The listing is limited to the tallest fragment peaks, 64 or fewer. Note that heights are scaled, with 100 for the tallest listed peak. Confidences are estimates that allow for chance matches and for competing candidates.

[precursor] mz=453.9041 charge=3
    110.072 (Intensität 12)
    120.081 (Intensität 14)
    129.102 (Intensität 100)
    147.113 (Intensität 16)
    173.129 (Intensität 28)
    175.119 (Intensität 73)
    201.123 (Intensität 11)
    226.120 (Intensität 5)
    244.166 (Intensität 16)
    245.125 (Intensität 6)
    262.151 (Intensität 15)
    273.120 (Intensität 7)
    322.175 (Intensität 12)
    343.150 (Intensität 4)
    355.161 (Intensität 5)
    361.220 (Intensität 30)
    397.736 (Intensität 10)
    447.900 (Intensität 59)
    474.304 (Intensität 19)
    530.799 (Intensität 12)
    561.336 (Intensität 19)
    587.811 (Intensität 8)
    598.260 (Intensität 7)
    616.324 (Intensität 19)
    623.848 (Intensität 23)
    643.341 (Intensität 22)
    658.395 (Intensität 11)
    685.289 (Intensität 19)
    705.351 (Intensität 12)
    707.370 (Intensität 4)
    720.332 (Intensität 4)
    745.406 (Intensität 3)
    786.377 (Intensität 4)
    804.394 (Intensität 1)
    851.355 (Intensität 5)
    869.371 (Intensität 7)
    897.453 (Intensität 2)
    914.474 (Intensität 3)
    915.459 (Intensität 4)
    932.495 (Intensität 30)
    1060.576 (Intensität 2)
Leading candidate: QGSGRESPSLVSR [99%]
Molecular formula: C54H94N20O21; Theoretical neutral mass: 1358.6902 Da; Error: +0.2 ppm; Share of listed intensity explained: 52%; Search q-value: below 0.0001; Species: Mus musculus; Neutral mass: 1358.690 Da; Residues the ladder does not order: G4-S7
Fragment matches:
    110.072 (Intensität 12) "?"
    120.081 (Intensität 14) "?"
    129.102 (Intensität 100) "?"
    147.113 (Intensität 16) "?"
    173.129 (Intensität 28) "int. SL-CO"
    175.119 (Intensität 73) "y1"
    201.123 (Intensität 11) "int. SL"
    226.120 (Intensität 5) "?"
    244.166 (Intensität 16) "?"
    245.125 (Intensität 6) "a3"
    262.151 (Intensität 15) "y2"
    273.120 (Intensität 7) "b3"
    322.175 (Intensität 12) "?"
    343.150 (Intensität 4) "b7-NH3^2"
    355.161 (Intensität 5) "?"
    361.220 (Intensität 30) "y3"
    397.736 (Intensität 10) "?"
    447.900 (Intensität 59) "prec-H2O^3"
    474.304 (Intensität 19) "y4"
    530.799 (Intensität 12) "?"
    561.336 (Intensität 19) "y5"
    587.811 (Intensität 8) "y11^2"
    598.260 (Intensität 7) "b6-NH3"
    616.324 (Intensität 19) "y12^2"
    623.848 (Intensität 23) "?"
    643.341 (Intensität 22) "?"
    658.395 (Intensität 11) "y6"
    685.289 (Intensität 19) "b7-NH3"
    705.351 (Intensität 12) "?"
    707.370 (Intensität 4) "?"
    720.332 (Intensität 4) "?"
    745.406 (Intensität 3) "?"
    786.377 (Intensität 4) "?"
    804.394 (Intensität 1) "?"
    851.355 (Intensität 5) "?"
    869.371 (Intensität 7) "b9-NH3"
    897.453 (Intensität 2) "?"
    914.474 (Intensität 3) "?"
    915.459 (Intensität 4) "?"
    932.495 (Intensität 30) "?"
    1060.576 (Intensität 2) "?"

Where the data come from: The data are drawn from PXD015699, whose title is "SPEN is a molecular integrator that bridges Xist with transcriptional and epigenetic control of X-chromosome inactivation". Derived from Mus musculus. The sample: material: nuclear extract; extract: GFP-trap immunoprecipitate. The proteins were cleaved with trypsin. Acquisition: HCD on Q Exactive HF-X.